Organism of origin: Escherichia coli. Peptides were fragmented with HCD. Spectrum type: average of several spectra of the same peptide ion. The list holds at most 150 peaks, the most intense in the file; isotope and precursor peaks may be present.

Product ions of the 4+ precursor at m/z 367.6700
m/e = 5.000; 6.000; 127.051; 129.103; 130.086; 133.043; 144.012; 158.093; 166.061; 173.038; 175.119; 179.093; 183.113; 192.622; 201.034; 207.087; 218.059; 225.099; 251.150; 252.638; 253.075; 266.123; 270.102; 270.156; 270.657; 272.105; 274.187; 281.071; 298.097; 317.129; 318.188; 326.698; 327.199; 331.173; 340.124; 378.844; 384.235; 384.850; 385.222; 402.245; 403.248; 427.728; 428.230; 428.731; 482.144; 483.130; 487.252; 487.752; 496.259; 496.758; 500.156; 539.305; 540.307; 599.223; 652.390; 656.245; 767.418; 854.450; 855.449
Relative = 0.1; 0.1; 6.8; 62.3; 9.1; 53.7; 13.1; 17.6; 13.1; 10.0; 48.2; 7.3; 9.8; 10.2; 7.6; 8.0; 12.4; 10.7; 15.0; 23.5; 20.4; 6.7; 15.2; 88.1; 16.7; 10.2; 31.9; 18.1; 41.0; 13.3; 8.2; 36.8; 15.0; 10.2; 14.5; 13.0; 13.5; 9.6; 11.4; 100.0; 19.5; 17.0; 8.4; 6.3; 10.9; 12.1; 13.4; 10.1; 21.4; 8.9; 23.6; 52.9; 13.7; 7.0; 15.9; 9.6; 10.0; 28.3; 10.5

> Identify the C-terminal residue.
R (arginine).

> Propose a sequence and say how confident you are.
1) C[Carbamidomethyl]GVC[Carbamidomethyl]HSDLHQVR (prob. 99%)

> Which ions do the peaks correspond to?
y1 at 175.119; y2 at 274.187; y3 at 402.245; y4 at 539.305; y4++ at 270.156; y5 at 652.390; y5++ at 326.698; y6 at 767.418; y7 at 854.450; y7++ at 427.728; y8++ at 496.259; y8+++ at 331.173; b2 at 218.059; b3 at 317.129; y1-NH3 at 158.093; y3-H2O at 384.235; y3-NH3 at 385.222; y5-NH3++ at 318.188; y8-H2O++ at 487.252; a1 at 133.043; internal HS-H2O at 207.087; internal HS at 225.099; internal LH at 251.150; internal HQ at 266.123; internal C[Carbamidomethyl]H-CO at 270.102; internal C[Carbamidomethyl]H at 298.097; internal HSD at 340.124; internal C[Carbamidomethyl]HSD at 500.156; y4++ isotope at 270.657; y5++ isotope at 327.199; y3 isotope at 403.248; y7++ isotope at 428.230; y7++ 2nd isotope at 428.731; y8-H2O++ isotope at 487.752; y8++ isotope at 496.758; y4 isotope at 540.307; y7 isotope at 855.449

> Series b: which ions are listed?
b2 and b3.